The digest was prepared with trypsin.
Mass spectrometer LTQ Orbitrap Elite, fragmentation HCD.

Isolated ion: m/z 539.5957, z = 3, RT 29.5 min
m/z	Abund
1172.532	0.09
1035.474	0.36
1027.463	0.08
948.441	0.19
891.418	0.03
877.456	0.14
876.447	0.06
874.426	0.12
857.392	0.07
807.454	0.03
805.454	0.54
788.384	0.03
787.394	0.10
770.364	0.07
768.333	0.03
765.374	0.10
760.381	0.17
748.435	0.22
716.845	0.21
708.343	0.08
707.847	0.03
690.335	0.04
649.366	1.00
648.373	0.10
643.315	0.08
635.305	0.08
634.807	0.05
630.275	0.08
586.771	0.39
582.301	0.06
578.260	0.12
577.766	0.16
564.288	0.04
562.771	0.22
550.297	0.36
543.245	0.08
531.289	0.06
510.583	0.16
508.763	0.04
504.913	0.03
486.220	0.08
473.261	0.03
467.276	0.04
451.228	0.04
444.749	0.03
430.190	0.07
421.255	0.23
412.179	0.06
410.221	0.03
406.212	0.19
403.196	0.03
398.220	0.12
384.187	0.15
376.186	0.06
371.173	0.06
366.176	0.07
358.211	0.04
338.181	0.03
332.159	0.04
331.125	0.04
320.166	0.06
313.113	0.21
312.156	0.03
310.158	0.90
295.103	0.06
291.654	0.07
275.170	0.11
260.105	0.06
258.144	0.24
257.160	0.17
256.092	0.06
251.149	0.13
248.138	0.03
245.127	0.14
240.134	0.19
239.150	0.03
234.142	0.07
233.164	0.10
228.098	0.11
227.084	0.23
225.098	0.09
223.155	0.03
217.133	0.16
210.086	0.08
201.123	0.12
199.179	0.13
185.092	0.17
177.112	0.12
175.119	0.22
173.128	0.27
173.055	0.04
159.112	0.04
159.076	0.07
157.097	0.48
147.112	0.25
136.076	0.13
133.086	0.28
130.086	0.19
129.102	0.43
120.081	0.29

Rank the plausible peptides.
SPFLHSGMK(+226.08)MQK
Estimated probability: 90%

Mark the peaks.
m/z 120.08: imm(F)
m/z 129.10: y1-H2O
m/z 130.09: y1-NH3
m/z 147.11: y1
m/z 157.10: a2
m/z 185.09: b2
m/z 257.16: y2-H2O
m/z 258.14: y2-NH3
m/z 275.17: y2
m/z 291.65: b5 2+
m/z 332.16: b3
m/z 338.18: int(LHS)
m/z 358.21: int(PFL)
m/z 398.22: int(FLH)
m/z 406.21: y3
m/z 510.58: y11 3+
m/z 564.29: b5-H2O
m/z 577.77: y8-H2O 2+
m/z 578.26: y8-NH3 2+
m/z 582.30: b5
m/z 586.77: y8 2+
m/z 630.28: int(SGMK(+226.08))
m/z 643.32: y9 2+
m/z 707.85: y10-H2O 2+
m/z 708.34: b7-H2O
m/z 716.85: y10 2+
m/z 760.38: y4
m/z 765.37: y11 2+
m/z 857.39: b8
m/z 891.42: y5
m/z 948.44: y6
m/z 1035.47: y7
m/z 1172.53: y8